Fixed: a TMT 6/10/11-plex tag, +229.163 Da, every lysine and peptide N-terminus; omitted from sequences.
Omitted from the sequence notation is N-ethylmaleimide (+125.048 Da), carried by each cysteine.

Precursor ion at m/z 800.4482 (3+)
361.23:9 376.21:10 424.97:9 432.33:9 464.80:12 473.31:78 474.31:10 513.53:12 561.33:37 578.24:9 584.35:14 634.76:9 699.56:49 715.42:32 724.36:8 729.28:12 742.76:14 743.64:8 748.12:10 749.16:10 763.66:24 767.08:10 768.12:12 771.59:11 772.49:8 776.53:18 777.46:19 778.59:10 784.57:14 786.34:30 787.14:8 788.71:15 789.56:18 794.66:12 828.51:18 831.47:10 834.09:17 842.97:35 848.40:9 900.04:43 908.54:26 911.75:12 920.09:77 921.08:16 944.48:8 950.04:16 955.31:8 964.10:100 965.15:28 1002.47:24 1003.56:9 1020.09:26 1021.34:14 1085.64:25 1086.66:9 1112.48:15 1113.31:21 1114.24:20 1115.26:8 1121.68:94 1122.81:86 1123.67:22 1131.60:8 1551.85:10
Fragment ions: b1 (361.23); y1 (376.21); b5 2+ (424.97); b2 (432.33); y2 (473.31); y2 M+1 (474.31); b3 (561.33); b8 2+ (578.24); y3-NH3 (584.35); b9 2+ (634.76); b10 2+ (699.56); y4 (715.42); b11 2+ (742.76); y12 2+ (776.53); b12-H2O 2+ (777.46); b12 2+ (786.34); precursor-H2O 3+ (794.66); y5 (828.51); b5-NH3 (831.47); b13-H2O 2+ (834.09); b13 2+ (842.97); b5 (848.40); b14 2+ (900.04); y14 2+ (920.09); b15 2+ (964.10); y7 (1002.47); y7 M+1 (1003.56); y16 2+ (1020.09); y8 (1131.60); y12 (1551.85)
Possible sequences:
* MAEMRPPLIESSINQPK [0.99]
Molecular formula: C99[13C]8H181N25[15N]2O30S2; Monoisotopic mass: 2398.3118 Da; Precursor mass error: +4.6 ppm; Bond coverage: 13 of 16; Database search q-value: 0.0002; From protein: Erbin (Erbin, Q80TH2); Measured neutral mass: 2398.323 Da

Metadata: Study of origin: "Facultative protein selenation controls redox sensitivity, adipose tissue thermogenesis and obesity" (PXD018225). Sampled organism(s): Mus musculus. Protein digestion was performed with trypsin. Precursors were fragmented using CID; instrument: LTQ Orbitrap Velos. Fragments were measured at unit resolution, so match them within 0.5 m/z.